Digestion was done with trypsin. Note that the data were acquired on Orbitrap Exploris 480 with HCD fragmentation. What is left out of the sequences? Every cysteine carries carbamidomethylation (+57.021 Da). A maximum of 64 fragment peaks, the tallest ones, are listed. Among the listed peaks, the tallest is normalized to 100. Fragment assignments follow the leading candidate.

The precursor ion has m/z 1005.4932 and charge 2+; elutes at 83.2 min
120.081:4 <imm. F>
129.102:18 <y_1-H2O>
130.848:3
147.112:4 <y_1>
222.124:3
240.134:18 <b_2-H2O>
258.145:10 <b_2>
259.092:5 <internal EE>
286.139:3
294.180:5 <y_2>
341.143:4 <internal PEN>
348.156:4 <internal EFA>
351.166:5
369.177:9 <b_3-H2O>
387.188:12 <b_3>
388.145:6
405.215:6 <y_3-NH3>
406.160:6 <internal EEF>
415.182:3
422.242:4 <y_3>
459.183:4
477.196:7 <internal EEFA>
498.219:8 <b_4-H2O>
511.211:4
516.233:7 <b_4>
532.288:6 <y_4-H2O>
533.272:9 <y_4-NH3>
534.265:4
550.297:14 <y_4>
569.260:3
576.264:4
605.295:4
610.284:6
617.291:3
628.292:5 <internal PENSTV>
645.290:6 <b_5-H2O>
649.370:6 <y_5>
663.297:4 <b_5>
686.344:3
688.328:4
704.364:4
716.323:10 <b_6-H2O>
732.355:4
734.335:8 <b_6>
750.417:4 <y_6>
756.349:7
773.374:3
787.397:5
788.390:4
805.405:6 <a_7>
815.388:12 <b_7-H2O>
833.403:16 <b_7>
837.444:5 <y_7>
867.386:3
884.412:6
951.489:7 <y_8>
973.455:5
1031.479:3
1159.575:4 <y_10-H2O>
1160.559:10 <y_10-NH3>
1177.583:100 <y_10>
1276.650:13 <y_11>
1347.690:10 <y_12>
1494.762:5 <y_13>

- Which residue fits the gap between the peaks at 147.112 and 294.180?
  Between the peaks lies a gap of 147.068, matching phenylalanine (F), for which the residue mass is 147.068.

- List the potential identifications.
  EKEEFAVPENSTVQQFK (confidence 0.99)

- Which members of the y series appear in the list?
  y1, y2, y3, y4, y5, y6, y7, y8, y10, y11, y12 and y13.

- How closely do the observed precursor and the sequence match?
  With a calculated m/z of 1005.4944, the error comes to -1.2 ppm.